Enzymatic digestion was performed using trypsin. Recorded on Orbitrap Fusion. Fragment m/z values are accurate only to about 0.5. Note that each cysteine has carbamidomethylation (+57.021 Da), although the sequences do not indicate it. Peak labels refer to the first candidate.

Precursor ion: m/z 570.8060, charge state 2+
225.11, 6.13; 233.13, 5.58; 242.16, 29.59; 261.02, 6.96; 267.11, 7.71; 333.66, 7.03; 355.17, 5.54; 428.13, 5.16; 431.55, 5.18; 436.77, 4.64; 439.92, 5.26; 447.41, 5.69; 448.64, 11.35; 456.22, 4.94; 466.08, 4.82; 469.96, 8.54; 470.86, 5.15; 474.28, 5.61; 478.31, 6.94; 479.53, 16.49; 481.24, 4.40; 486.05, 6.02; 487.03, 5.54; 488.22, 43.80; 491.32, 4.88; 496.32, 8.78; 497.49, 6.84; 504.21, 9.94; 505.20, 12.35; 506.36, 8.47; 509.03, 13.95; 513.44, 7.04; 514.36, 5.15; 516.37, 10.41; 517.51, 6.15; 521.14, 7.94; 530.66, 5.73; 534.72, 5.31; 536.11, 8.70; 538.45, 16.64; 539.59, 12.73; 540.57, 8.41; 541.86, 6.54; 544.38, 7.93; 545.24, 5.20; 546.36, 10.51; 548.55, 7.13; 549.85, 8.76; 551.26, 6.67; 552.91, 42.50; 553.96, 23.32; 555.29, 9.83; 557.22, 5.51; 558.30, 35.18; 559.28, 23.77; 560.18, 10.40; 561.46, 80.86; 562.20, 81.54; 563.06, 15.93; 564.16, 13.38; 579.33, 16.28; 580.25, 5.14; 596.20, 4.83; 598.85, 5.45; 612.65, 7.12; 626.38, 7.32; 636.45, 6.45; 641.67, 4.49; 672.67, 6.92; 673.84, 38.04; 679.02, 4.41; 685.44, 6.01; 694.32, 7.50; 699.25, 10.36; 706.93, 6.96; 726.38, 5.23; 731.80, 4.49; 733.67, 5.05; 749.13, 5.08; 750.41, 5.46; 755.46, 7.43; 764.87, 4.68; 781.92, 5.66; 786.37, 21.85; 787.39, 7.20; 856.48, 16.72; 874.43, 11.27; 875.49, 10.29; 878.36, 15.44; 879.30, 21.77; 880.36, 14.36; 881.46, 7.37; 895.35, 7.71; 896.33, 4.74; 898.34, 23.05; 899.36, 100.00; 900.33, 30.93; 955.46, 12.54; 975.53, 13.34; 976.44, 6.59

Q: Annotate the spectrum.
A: 267.11 is y(2) +TF | 699.25 is y(6) | 786.37 is y(7) +S | 899.36 is y(8) +L | 242.16 is b(2) +LQ | 355.17 is b(3) +L | 579.33 is b(5) +SH | 874.43 is b(8) +PPT | 975.53 is b(9) +T | 488.22 is b(9)(2+) | 225.11 is b(2)-NH3 | 755.46 is b(7)-H2O | 856.48 is b(8)-H2O | 561.46 is parent-H2O(2+) | 580.25 is b(5)+i | 787.39 is y(7)+i | 900.33 is y(8)+i | 976.44 is b(9)+i

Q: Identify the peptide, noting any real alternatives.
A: LQLSHPPTTF
Posterior probability: 0.99

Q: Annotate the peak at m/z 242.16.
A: m/z 242.16 is labelled b(2), which refers to the first 2 residues (LQ), charge 1+.

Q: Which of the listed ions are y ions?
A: y2, y6, y7 and y8.